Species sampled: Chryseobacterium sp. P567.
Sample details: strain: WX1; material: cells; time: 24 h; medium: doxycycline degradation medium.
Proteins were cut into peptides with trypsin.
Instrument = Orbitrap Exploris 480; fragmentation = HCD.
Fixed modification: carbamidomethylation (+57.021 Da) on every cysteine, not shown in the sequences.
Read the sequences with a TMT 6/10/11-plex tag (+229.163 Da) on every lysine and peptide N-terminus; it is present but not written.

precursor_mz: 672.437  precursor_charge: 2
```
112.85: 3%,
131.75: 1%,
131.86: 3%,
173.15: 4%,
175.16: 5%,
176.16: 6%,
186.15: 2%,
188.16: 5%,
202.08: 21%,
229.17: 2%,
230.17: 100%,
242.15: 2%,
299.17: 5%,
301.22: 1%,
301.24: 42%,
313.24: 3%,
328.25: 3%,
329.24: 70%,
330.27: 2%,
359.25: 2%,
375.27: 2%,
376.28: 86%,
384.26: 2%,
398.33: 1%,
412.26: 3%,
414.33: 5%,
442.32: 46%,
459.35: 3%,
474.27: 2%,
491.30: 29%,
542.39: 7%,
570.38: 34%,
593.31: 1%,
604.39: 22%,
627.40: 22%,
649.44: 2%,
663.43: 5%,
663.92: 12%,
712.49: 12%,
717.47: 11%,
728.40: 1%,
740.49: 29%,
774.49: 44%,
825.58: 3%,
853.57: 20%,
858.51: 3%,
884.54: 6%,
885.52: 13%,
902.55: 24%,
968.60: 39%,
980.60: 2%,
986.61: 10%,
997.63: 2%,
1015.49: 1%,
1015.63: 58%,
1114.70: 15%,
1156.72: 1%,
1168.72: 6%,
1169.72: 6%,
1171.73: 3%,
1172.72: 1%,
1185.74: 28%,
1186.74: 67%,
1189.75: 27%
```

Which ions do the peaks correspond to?
  230.17 tag ion
  242.15 int LQ
  299.17 int LQG
  301.24 a1
  329.24 b1
  359.25 y1-NH3
  376.28 y1
  412.26 int LQGL
  414.33 a2
  442.32 b2
  474.27 y2-NH3
  491.30 y2
  542.39 a3
  570.38 b3
  604.39 y3
  627.40 b4
  663.43 p-H2O^2
  663.92 p-NH3^2
  712.49 a5
  717.47 y4
  740.49 b5
  774.49 y5
  825.58 a6
  853.57 b6
  884.54 y6-H2O
  885.52 y6-NH3
  902.55 y6
  968.60 b7
  997.63 y7-H2O
  1015.63 y7

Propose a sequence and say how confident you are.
{"VLQGLIDK": "99%"}

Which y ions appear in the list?
y1, y2, y3, y4, y5, y6 and y7.